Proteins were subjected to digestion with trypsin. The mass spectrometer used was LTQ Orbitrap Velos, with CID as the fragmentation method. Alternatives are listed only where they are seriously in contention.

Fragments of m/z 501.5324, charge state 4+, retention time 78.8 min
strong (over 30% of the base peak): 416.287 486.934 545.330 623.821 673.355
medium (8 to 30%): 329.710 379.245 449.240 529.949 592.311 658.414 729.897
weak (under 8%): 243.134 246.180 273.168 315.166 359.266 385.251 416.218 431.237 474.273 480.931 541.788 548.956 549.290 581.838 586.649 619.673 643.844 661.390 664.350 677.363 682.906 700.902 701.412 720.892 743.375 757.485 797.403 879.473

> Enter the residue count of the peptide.
Residues: 18.

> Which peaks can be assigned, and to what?
internal LE (243.134) | y2 (246.180) | y5²⁺ (273.168) | internal KEG (315.166) | y6²⁺ (329.710) | y3 (359.266) | y7²⁺ (379.245) | b11³⁺ (416.218) | y4 (416.287) | b12³⁺ (449.240) | b4 (474.273) | b13³⁺ (486.934) | b14³⁺ (529.949) | y5 (545.330) | b15³⁺ (548.956) | b15³⁺ 13C (549.290) | b16³⁺ (586.649) | b17³⁺ (619.673) | b11²⁺ (623.821) | y6 (658.414) | b12-H2O²⁺ (664.350) | b12²⁺ (673.355) | y13²⁺ (700.902) | b13-H2O²⁺ (720.892) | b13²⁺ (729.897) | y7 (757.485) | b16²⁺ (879.473)

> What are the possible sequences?
KLTMESLKEGEVLEGIVK
Assignment confidence: confident, 99%
Other candidates: -